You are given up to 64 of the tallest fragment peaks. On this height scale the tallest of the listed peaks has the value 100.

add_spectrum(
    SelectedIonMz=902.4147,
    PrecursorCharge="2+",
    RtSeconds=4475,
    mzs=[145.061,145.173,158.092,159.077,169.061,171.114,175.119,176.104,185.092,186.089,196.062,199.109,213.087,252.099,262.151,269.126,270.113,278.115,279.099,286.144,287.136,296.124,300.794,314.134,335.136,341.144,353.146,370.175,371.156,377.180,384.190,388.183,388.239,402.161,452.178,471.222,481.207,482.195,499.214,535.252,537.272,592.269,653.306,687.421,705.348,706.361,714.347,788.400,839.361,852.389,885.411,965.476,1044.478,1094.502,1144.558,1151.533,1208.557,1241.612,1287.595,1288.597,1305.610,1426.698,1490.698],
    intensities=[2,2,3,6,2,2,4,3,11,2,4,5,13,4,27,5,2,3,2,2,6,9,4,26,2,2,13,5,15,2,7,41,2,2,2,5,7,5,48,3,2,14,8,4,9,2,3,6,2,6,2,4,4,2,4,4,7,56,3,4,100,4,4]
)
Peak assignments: y1 +R = 175.119; y2 +S = 262.151; y3 +D = 377.180; y5 +GT = 535.252; y6 +G = 592.269; y7 +L = 705.348; y8 +M[Oxidation] = 852.389; y9 +L = 965.476; y11 +GE = 1151.533; y12 +G = 1208.557; y13 +P = 1305.610; y13(2+) = 653.306; y15 +GQ = 1490.698; b2 +DP = 213.087; b3 +T = 314.134; b4 +G = 371.156; b5 +Q = 499.214; b9 = 839.361; y1-NH3 = 158.092; y12-CH4SO = 1144.558; y13-CH4SO = 1241.612; y13-H2O = 1287.595; y15-CH4SO = 1426.698; b3-H2O = 296.124; b4-H2O = 353.146; b5-H2O = 481.207; a2 = 185.092; a5 = 471.222; internal-TG = 159.077; internal-LG = 171.114; internal-GQ = 186.089; internal-PT = 199.109; internal-TGQ-H2O = 269.126; internal-TGQ = 287.136; internal-PGGE = 341.144; internal-PTGQ = 384.190; y13-H2O 13C = 1288.597
First choice: DPTGQPGGELM[Oxidation]LGGTDSR
Estimated confidence: 0.99
Matched intensity: 80%
Bonds covered: 14 of 17
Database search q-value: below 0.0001
Protein: Cathepsin D (Ctsd, P24268)
Organism: Rattus norvegicus
Measured neutral mass: 1802.815 Da

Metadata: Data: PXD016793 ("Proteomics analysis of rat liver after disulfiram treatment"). The sample was sourced from Rattus norvegicus. Experimental condition: strain: Sprague-Dawley; material: liver; treatment: none (standard diet alone); dose: 0 mg/kg body weight; medium: standard diet; time: 12 weeks. Digestion was done with trypsin. Which instrument and fragmentation? Q Exactive and HCD.